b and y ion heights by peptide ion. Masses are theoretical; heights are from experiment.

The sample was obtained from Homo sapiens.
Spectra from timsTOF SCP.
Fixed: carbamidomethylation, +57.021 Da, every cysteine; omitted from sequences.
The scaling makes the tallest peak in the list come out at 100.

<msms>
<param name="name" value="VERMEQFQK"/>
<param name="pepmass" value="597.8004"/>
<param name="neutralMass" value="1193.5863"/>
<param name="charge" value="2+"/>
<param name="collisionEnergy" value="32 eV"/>
<mz>385.219 422.240 516.260 645.302 773.361 810.381 920.429 1048.488</mz>
<h>58 49 43 100 72 53 55 36</h>
<label>"b3" "y3" "b4" "b5" "b6" "y6" "b7" "b8"</label>
</msms>

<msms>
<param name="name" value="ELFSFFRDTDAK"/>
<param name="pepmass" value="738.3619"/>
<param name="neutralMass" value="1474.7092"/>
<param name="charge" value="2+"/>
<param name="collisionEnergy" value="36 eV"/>
<mz>218.150 243.134 390.202 434.225 477.234 705.353 852.421 999.489 1143.547 1258.574</mz>
<h>60 76 79 62 32 34 100 28 20 44</h>
<label>"y2" "b2" "b3" "y4" "b4" "y6" "y7" "y8" "b9" "b10"</label>
</msms>

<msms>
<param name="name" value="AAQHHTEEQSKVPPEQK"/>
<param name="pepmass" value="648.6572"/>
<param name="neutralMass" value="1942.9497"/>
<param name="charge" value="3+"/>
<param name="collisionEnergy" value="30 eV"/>
<mz>275.171 501.267 516.728 545.258 585.312 598.320 624.292 673.826 697.388 899.429 912.515</mz>
<h>63 55 94 48 14 43 65 100 47 59 71</h>
<label>"y2" "y4" "b9(2+)" "b5" "y10(2+)" "y5" "b11(2+)" "b12(2+)" "y6" "b16(2+)" "y8"</label>
</msms>

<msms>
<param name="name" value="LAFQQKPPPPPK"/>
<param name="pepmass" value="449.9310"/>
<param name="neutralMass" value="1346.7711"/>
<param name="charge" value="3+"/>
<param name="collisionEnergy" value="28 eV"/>
<mz>244.166 341.218 407.235 438.271 535.324 552.814 582.332 617.851 632.377 760.472 813.462 888.530</mz>
<h>61 61 68 37 39 93 61 83 54 100 59 36</h>
<label>"y2" "y3" "b7(2+)" "y4" "y5" "b10(2+)" "y10(2+)" "y11(2+)" "y6" "y7" "b7" "y8"</label>
</msms>

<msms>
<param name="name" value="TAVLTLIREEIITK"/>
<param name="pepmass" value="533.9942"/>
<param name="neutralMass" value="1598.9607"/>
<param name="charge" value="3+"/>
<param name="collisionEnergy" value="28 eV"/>
<mz>248.160 361.245 385.245 486.292 557.845 608.369 664.911 714.445 749.964</mz>
<h>66 46 83 47 69 100 98 69 93</h>
<label>"y2" "y3" "b4" "b5" "y9(2+)" "y10(2+)" "y11(2+)" "y12(2+)" "y13(2+)"</label>
</msms>

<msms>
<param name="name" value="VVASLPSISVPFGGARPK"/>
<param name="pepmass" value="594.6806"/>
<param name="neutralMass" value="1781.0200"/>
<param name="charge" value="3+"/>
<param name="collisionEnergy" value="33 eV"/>
<mz>270.181 415.238 585.347 713.414 732.415 829.468 928.536 1015.568</mz>
<h>43 76 85 67 76 100 28 42</h>
<label>"b3" "y8(2+)" "y6" "y14(2+)" "y7" "y8" "y9" "y10"</label>
</msms>

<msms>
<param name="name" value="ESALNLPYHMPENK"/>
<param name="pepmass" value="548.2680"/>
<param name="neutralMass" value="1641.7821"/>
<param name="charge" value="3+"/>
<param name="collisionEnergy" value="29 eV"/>
<mz>261.156 487.251 508.237 564.779 618.292 627.303 755.350 757.377 1015.467</mz>
<h>37 51 51 100 24 64 24 72 12</h>
<label>"y2" "y4" "y8(2+)" "y9(2+)" "y5" "b11(2+)" "y6" "y13(2+)" "y8"</label>
</msms>

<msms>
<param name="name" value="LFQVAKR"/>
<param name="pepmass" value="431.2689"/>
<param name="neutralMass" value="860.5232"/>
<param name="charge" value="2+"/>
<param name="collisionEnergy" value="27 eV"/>
<mz>374.251 389.218 473.319 601.378 748.446</mz>
<h>49 54 35 100 38</h>
<label>"y3" "b3" "y4" "y5" "y6"</label>
</msms>